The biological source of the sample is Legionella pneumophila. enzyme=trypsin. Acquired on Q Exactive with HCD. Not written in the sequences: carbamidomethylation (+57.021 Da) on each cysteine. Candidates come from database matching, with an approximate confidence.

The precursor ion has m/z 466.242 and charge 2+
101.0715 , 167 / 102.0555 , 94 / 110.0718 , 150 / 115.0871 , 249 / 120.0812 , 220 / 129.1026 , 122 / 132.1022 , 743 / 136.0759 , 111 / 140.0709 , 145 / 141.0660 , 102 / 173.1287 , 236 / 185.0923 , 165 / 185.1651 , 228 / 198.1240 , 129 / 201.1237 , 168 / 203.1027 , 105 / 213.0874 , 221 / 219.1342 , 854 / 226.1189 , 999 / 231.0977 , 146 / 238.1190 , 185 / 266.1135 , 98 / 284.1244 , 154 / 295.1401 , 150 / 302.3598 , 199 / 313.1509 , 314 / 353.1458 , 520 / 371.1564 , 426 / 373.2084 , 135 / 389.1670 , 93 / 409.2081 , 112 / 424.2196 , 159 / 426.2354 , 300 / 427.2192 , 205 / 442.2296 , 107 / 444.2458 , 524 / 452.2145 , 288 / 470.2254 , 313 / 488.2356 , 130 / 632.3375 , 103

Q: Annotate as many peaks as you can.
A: 132.1022 [y1 +L], 219.1342 [y2 +S], 444.2458 [y4 +PQ], 231.0977 [b2 +ET], 389.1670 [b4 +AS], 488.2356 [b5 +V], 201.1237 [y2-H2O], 426.2354 [y4-H2O], 427.2192 [y4-NH3], 213.0874 [b2-H2O], 284.1244 [b3-H2O], 371.1564 [b4-H2O], 470.2254 [b5-H2O], 102.0555 [a1], 203.1027 [a2], 198.1240 [int PQ-CO], 226.1189 [int PQ], 295.1401 [int PQS-H2O], 313.1509 [int PQS], 101.0715 [Q immonium]

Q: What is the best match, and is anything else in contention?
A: ETASVPQSL [firm]

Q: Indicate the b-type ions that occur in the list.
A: b2, b4 and b5.